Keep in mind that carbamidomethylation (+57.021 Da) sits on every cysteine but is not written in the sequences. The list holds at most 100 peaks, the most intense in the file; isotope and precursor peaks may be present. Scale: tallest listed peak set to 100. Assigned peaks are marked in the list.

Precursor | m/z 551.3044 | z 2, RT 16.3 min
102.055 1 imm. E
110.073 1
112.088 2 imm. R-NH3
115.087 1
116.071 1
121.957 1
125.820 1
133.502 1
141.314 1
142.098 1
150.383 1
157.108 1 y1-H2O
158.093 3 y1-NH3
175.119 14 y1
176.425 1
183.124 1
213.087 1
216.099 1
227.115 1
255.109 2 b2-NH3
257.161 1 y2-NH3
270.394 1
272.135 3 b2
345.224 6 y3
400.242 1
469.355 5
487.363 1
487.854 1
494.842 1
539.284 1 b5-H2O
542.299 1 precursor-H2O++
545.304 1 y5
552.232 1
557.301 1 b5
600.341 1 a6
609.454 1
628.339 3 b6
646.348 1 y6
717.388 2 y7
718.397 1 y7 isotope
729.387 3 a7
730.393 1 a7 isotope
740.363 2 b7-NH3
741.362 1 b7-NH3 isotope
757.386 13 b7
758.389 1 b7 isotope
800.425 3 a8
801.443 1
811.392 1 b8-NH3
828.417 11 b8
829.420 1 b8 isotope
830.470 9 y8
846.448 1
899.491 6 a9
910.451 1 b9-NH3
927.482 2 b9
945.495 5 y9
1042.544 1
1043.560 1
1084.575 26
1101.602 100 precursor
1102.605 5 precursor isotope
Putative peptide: RDLATAEAVR [0.99]
Elemental formula: C45H80N16O16; Precursor mass error: +0.4 ppm; Cleavages seen: 9 of 9; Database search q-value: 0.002; Observed mass: 1100.594 Da

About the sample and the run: This one is from Acanthamoeba castellanii str. Neff. Recorded for this sample: strain: Neff; material: purified mature cyst walls. Protease: trypsin.